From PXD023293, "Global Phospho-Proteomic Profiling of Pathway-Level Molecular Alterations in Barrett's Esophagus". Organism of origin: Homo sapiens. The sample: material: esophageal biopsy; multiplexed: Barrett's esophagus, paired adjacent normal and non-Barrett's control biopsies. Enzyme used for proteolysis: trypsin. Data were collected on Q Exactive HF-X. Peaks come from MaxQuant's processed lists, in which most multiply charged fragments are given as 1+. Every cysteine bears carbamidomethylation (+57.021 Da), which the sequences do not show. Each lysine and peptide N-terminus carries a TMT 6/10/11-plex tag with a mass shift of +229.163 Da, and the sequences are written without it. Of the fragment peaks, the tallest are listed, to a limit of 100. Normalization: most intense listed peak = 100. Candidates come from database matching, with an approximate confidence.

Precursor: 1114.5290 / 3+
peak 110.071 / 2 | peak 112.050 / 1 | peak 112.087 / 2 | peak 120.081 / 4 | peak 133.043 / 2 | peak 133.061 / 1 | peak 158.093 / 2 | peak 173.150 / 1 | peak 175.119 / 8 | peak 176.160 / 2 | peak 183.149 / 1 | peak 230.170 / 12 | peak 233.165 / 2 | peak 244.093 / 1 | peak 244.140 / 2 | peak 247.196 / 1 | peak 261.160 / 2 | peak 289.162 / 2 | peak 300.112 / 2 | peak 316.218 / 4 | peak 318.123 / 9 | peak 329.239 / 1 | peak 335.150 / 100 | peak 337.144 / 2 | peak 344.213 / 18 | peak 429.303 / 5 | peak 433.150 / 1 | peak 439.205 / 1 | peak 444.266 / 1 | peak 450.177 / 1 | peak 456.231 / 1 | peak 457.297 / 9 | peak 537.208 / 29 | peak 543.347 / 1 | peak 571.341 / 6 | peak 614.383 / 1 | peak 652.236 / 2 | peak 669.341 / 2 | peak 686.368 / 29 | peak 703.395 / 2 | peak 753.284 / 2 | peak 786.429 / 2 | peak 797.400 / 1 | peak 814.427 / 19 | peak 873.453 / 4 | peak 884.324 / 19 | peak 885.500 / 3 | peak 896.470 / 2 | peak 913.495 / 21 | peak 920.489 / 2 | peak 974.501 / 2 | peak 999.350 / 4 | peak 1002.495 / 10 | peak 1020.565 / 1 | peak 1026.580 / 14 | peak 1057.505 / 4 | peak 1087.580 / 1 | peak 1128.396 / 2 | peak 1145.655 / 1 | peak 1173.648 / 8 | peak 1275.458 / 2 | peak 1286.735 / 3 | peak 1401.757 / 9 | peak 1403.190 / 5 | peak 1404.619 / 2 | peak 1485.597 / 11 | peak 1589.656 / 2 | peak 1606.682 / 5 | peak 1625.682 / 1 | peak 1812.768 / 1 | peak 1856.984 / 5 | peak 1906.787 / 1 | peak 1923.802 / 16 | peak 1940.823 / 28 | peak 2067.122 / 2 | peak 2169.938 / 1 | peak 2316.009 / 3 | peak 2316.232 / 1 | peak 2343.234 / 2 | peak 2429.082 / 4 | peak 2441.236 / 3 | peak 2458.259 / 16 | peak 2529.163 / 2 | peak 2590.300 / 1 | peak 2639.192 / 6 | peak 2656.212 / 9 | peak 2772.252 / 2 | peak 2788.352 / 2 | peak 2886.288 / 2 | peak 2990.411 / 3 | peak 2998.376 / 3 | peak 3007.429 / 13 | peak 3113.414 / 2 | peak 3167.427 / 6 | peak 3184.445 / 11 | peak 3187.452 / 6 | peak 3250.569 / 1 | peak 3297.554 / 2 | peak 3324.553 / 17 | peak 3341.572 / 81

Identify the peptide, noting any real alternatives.
* NLNDQVLFIDQGNRPLFEDMTDSDCR (near certain)

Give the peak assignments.
175.119 y1, 335.150 y2, 450.177 y3, 537.208 y4, 652.236 y5, 753.284 y6, 884.324 y7, 999.350 y8, 1128.396 y9, 1275.458 y10, 1485.597 y12, 1812.768 y15, 1940.823 y16, 2316.009 y19, 2429.082 y20, 2656.212 y22, 2998.376 y25, 344.213 b1, 457.297 b2, 571.341 b3, 686.368 b4, 814.427 b5, 913.495 b6, 1026.580 b7, 1173.648 b8, 1286.735 b9, 1401.757 b10, 1856.984 b14, 2067.122 b16, 2343.234 b18, 2458.259 b19, 1403.190 b22^2+, 3007.429 b24, 158.093 y1-17, 318.123 y2-17, 433.150 y3-17, 1923.802 y16-17, 2639.192 y22-17, 669.341 b4-17, 797.400 b5-17, 896.470 b6-17, 920.489 b14-17^2+, 2441.236 b19-17, 2788.352 b22-17, 2990.411 b24-17, 316.218 a1, 429.303 a2, 543.347 a3, 786.429 a5, 885.500 a6, 1145.655 a8, 3341.572 prec, 233.165 internal LF-28, 244.093 internal DQ, 261.160 internal LF, 456.231 internal QGNR, 112.087 imm(R-17), 120.081 imm(F), 133.043 imm(C(cam)), 230.170 tag ion

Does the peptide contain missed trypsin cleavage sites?
Zero missed sites.

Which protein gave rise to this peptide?
Interleukin-18 (IL18, Q14116), residues 50 to 75.